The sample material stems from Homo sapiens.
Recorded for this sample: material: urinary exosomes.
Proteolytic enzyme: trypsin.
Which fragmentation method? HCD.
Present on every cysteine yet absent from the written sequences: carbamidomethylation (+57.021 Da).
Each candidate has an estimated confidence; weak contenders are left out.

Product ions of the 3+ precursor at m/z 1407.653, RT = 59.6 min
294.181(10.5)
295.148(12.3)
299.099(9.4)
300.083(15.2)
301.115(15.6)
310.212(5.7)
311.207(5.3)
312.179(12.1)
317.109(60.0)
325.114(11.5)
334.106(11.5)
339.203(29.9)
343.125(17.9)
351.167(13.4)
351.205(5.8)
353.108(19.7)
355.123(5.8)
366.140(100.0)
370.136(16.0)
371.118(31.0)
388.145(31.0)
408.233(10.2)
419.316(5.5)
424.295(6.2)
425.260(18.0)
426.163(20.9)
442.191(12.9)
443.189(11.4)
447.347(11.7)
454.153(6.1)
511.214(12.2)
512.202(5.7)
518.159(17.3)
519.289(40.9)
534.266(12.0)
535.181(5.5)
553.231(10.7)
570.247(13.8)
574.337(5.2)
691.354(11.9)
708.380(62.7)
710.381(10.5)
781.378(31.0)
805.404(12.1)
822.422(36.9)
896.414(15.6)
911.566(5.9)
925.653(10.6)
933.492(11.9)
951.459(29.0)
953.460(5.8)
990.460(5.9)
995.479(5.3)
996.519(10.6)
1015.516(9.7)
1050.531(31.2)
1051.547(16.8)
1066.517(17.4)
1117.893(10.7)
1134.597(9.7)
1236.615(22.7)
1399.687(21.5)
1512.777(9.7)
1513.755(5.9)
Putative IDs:
1) SNDAM[+15.9949]VPIAGIQNGLDVEFDDAEQYIYWVENPGEIHR (90%)
Theoretical neutral mass: 4219.9433 Da
Intensity explained: 51%
Bonds covered: 12 of 36
Protein: Low-density lipoprotein receptor-related protein 2 (LRP2, P98164)
Neutral mass: 4219.937 Da
Stretches of unproven order: S1-D3, V6-Y25, P32-E34, H36-R37
What each peak is:
708.380	y6
317.109	b3
822.422	y7
1050.531	y9
388.145	b4
371.118	b4-NH3
339.203	int. PIAG
951.459	y8
1236.615	y10
1399.687	y11
425.260	y3
518.159	b5-NH3
370.136	b4-H2O
301.115	int. NDA
300.083	b3-NH3
295.148	y2-NH3
312.179	y2
805.404	y7-NH3
534.266	int. PGEIH
691.354	y6-NH3
334.106	int. DAM[+15.9949]
408.233	y3-NH3
1512.777	y12
299.099	b3-H2O
310.212	int. VPI
535.181	b5